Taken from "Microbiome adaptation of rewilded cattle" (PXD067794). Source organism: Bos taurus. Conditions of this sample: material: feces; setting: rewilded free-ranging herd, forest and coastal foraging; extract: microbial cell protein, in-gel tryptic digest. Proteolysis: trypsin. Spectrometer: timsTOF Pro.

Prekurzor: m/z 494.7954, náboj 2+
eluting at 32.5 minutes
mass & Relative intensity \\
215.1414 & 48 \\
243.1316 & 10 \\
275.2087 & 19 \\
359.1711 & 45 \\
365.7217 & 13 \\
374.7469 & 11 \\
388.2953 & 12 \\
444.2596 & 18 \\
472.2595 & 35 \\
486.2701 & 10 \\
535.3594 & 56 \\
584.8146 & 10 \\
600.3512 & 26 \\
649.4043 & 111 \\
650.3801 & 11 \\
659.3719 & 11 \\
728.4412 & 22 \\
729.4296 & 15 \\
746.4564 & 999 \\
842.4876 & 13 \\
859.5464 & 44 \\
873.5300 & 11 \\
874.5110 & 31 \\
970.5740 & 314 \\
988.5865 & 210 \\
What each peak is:
ion	m/z
y2	275.2087
y3	388.2953
y4	535.3594
y5	649.4043
y6	746.4564
y7	859.5464
b2	243.1316
b7	842.4876
y6-NH3	729.4296
a2	215.1414
precursor	988.5865
PNF internal	359.1711
LPNF internal	472.2595
PNFLK internal	600.3512
Call: ELPNFLKK
Confidence: confident, 99%
PTMs: none
Formula: C47H77N11O12
Intensity explained: 78%
Bonds covered: 7 of 7
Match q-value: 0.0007
Organism: Bos taurus
Observed mass: 987.576 Da
Order not shown by the fragments: none